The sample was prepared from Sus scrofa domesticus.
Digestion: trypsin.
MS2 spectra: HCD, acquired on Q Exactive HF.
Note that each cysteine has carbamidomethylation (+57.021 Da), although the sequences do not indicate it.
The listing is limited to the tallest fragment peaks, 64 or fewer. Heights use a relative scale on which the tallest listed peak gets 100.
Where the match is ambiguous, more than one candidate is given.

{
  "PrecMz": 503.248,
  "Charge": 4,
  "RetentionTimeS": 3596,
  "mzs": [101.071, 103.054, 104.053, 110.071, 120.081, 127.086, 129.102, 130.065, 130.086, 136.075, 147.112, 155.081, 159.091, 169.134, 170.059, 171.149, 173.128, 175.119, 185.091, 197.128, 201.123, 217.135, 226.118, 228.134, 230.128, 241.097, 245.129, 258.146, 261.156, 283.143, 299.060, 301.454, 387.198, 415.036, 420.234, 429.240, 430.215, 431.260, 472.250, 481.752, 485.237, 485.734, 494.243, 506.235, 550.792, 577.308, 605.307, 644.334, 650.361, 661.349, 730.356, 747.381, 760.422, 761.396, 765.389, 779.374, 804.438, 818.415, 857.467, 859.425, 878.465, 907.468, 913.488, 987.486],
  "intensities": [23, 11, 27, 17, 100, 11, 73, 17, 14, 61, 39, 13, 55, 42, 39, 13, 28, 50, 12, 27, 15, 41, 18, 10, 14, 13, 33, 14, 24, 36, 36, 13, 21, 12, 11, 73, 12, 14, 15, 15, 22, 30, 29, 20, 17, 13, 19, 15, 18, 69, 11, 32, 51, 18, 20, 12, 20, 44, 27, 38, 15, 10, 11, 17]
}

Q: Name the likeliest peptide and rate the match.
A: ERYGVSSMIQSQEKPDR
Estimated probability: 0.99

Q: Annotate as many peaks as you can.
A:
101.07 → immonium Q
104.05 → immonium M
136.08 → immonium Y
175.12 → y1
258.15 → y4++
387.20 → y3
430.22 → y7++
485.24 → y8-H2O++
485.73 → y8-NH3++
494.24 → y8++
506.24 → b4
550.79 → y9++
577.31 → a5
605.31 → b5
644.33 → y5
779.37 → b7
859.43 → y7
987.49 → y8

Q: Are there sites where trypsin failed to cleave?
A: n = 1; after R2.

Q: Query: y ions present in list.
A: y1, y3, y4, y5, y7, y8 and y9.

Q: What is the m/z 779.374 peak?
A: The peak at m/z 779.374 is the ion b7, which here means the first 7 residues (ERYGVSS), charge 1+.